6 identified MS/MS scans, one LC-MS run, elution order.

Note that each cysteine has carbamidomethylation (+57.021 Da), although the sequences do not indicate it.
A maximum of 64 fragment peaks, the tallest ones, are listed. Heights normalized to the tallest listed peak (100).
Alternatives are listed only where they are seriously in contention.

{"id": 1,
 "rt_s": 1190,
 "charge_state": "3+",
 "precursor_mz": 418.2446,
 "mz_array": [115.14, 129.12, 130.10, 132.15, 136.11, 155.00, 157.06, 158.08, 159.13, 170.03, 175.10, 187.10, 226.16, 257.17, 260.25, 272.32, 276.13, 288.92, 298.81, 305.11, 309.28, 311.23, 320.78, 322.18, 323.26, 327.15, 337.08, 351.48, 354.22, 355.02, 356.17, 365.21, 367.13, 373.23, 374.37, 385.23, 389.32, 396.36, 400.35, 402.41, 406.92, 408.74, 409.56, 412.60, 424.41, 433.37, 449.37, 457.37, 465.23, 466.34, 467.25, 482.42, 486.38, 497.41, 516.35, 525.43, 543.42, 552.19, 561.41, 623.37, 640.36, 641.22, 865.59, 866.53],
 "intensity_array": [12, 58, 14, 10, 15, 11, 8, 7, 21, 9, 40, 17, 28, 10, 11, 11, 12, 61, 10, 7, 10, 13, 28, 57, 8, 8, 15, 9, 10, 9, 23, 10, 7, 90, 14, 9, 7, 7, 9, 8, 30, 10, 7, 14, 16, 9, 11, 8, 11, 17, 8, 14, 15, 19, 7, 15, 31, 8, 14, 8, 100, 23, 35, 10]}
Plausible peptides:
1. MKKPQPGLPTR [very strong, 99%]
Theoretical neutral mass: 1251.7122 Da
Cleavages seen: 9 of 10
Observed mass: 1251.712 Da
Peaks accounted for:
175.10: y1
276.13: y2
373.23: y3
486.38: y4
543.42: y5
272.32: y5 2+
640.36: y6
320.78: y6 2+
865.59: y8
433.37: y8 2+
497.41: y9 2+
561.41: y10 2+
260.25: b2
623.37: y6-NH3
356.17: b6 2+ or y3-NH3
412.60: p-H2O 3+
374.37: y3 isotope
641.22: y6 isotope
866.53: y8 isotope

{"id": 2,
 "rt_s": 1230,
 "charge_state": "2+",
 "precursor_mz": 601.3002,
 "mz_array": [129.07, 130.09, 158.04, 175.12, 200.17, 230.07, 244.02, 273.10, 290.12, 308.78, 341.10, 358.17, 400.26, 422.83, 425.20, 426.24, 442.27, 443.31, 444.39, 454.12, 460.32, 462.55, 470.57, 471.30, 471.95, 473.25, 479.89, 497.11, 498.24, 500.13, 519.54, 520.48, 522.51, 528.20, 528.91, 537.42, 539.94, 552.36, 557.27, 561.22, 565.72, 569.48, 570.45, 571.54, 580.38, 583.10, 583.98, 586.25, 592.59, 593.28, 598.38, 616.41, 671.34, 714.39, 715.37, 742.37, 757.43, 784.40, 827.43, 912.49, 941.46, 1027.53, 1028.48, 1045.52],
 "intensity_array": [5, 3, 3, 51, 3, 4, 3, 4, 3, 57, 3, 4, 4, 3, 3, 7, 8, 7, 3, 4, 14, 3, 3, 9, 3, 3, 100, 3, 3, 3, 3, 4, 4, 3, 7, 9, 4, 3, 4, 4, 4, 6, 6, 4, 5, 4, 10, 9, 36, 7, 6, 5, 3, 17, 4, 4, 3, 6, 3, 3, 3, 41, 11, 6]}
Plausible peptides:
1. AGDNIDRGLDR [very strong, 99%]
Theoretical neutral mass: 1200.5847 Da
Cleavages seen: 8 of 10
Observed mass: 1200.586 Da
Peaks accounted for:
175.12: y1
290.12: y2
460.32: y4
616.41: y5
308.78: y5 2+
479.89: y8 2+
537.42: y9 2+
129.07: b2
358.17: b4
471.30: b5
586.25: b6
742.37: b7
912.49: b9
1027.53: b10
442.27: y4-H2O
598.38: y5-H2O
827.43: y7-NH3
341.10: b4-NH3
714.39: y6-NH3 or a7
592.59: p-H2O 2+
1028.48: b10 isotope

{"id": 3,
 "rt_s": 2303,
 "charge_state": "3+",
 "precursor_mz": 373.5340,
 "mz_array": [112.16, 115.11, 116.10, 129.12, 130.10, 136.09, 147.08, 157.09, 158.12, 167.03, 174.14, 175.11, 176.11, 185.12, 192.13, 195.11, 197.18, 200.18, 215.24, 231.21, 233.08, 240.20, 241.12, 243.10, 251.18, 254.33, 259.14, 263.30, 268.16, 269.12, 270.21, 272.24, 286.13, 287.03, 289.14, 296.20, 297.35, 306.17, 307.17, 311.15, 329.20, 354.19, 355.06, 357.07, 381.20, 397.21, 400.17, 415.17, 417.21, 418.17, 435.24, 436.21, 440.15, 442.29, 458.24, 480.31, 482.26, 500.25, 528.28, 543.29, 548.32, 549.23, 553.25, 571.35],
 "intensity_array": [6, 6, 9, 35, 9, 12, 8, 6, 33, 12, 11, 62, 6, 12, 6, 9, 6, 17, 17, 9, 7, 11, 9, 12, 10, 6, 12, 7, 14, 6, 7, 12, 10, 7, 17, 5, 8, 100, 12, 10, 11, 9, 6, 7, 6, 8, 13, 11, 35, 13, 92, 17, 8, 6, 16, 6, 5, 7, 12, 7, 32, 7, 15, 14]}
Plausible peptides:
1. AKEELLEMR [very strong, 99%]
Theoretical neutral mass: 1117.5801 Da
Cleavages seen: 7 of 8
Observed mass: 1117.580 Da
Peaks accounted for:
175.11: y1
306.17: y2
435.24: y3
548.32: y4
200.18: b2
329.20: b3
458.24: b4
571.35: b5
286.13: b5 2+
157.09: y1-H2O
158.12: y1-NH3
289.14: y2-NH3
417.21: y3-H2O
311.15: b3-H2O
436.21: y3 isotope
549.23: y4 isotope

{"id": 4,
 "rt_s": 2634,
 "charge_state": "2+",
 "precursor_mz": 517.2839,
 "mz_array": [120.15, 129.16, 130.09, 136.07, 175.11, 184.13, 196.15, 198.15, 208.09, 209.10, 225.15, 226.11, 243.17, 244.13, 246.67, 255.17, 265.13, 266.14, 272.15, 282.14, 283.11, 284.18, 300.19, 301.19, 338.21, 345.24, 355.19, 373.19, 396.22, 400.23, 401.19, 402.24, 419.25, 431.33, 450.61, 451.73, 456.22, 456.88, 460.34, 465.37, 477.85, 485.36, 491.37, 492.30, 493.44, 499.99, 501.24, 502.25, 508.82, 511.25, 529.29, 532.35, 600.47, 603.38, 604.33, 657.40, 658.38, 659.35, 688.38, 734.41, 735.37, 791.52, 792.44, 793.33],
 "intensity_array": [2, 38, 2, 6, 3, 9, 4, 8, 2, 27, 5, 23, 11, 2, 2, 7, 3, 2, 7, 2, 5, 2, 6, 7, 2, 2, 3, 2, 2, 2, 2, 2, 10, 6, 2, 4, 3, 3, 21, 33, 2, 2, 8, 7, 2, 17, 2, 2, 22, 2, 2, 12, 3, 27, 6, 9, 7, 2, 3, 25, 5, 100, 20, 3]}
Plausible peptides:
1. NKGMALFPR [very strong, 99%]
Theoretical neutral mass: 1032.5539 Da
Cleavages seen: 7 of 8
Observed mass: 1032.553 Da
Peaks accounted for:
175.11: y1
419.25: y3
532.35: y4
603.38: y5
734.41: y6
791.52: y7
460.34: y8 2+
243.17: b2
300.19: b3
431.33: b4
255.17: y2-NH3
402.24: y3-NH3
225.15: b2-H2O
226.11: b2-NH3
282.14: b3-H2O
283.11: b3-NH3
120.15: imm F
604.33: y5 isotope
735.37: y6 isotope
792.44: y7 isotope

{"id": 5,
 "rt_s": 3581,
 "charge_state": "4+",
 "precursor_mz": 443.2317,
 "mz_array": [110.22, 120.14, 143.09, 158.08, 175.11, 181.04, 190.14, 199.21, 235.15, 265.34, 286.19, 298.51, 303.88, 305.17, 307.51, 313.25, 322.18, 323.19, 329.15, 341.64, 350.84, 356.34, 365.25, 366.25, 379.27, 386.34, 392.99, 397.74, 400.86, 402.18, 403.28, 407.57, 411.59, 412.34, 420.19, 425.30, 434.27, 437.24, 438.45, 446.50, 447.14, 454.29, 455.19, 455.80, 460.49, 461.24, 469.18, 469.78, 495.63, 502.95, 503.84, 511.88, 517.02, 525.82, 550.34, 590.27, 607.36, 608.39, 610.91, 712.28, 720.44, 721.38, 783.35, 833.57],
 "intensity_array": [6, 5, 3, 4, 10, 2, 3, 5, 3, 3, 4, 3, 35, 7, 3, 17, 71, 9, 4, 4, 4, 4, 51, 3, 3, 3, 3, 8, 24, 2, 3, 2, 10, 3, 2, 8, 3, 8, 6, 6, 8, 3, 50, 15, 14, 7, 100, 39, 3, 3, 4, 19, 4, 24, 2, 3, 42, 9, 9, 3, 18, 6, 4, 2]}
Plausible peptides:
1. DRREGDAHLLGLDFR [very strong, 99%]
Theoretical neutral mass: 1768.8969 Da
Cleavages seen: 9 of 14
Observed mass: 1768.898 Da
Peaks accounted for:
175.11: y1
322.18: y2
437.24: y3
550.34: y4
607.36: y5
720.44: y6
833.57: y7
365.25: b6 2+
400.86: b7 2+
469.18: b8 2+
313.25: b8 3+
525.82: b9 2+
610.91: b11 2+
158.08: y1-NH3
305.17: y2-NH3
420.19: y3-NH3
712.28: b6-NH3
460.49: b8-H2O 2+
110.22: imm H
120.14: imm F
608.39: y5 isotope
721.38: y6 isotope

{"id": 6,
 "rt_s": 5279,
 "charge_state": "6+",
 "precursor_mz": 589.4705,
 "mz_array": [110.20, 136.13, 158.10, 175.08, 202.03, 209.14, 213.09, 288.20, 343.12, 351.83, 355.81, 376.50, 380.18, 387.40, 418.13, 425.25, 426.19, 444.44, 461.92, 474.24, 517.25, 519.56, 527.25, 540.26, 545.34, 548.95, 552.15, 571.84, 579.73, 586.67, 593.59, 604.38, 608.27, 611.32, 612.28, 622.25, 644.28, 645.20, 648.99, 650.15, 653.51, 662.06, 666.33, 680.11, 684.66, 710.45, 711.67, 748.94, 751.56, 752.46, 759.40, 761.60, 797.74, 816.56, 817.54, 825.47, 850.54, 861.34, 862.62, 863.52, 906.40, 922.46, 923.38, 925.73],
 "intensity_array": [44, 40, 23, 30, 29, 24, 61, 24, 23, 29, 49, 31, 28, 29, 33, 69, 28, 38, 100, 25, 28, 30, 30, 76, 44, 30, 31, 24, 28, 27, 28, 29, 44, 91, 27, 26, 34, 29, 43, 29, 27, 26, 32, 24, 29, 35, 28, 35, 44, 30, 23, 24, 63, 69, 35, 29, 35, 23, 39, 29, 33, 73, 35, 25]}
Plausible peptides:
1. NAHAVEHQALALIDRQLDHLSNYPDVADHLR [very strong, 99%]
Theoretical neutral mass: 3530.7767 Da
Cleavages seen: 13 of 30
Observed mass: 3530.779 Da
Peaks accounted for:
175.08: y1
288.20: y2
425.25: y3
213.09: y3 2+
540.26: y4
611.32: y5
710.45: y6
355.81: y6 2+
825.47: y7
922.46: y8
461.92: y8 2+
797.74: y20 3+
622.25: b6
759.40: b7
380.18: b7 2+
444.44: b8 2+
571.84: b11 2+
666.33: b18 3+
158.10: a2 or y1-NH3
586.67: p-H2O 6+
110.20: imm H
136.13: imm Y
612.28: y5 isotope
923.38: y8 isotope

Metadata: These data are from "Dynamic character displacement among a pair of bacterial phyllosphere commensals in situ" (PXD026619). The study's record names Rhizobium sp. Leaf68 and Sphingomonas sp. Leaf257. Cell pellets lysed in urea with sonication, reduced, alkylated, trypsin digested, C18 desalted; analysed by nanoUPLC on Orbitrap Fusion Tribrid, 3% ACN/0.1% FA resolubilization. The proteins underwent trypsin digestion. For these measurements the instrument was Orbitrap Fusion and fragmentation was done by HCD. Expect fragment mass errors of up to 0.5 m/z.